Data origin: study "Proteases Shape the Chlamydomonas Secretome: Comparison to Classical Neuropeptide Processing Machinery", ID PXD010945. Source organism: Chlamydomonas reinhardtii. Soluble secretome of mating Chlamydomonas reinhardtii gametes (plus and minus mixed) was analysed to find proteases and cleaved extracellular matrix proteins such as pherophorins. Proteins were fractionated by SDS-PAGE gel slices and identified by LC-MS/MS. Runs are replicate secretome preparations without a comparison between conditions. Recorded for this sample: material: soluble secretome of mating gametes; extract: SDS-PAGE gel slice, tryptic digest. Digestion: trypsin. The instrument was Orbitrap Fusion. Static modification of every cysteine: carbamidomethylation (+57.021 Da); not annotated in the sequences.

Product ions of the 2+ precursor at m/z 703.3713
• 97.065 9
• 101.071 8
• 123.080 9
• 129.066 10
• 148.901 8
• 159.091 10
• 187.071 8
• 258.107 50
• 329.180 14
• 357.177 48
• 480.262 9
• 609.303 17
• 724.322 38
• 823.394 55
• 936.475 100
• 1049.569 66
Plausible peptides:
#1 AGEVIIVDEFTGR: 99%
Modified residues: none
Molecular formula: C62H100N16O21
Monoisotopic mass: 1404.7249 Da
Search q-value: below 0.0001
Measured neutral mass: 1404.728 Da
Residues whose order the peaks leave open: A1-G2, F10-R13
Identified fragments:
mz,ion
101.07,a2
129.07,b2
187.07,int. GE
258.11,b3
329.18,a4
357.18,b4
480.26,y4
609.30,y5
724.32,y6
823.39,y7
936.48,y8
1049.57,y9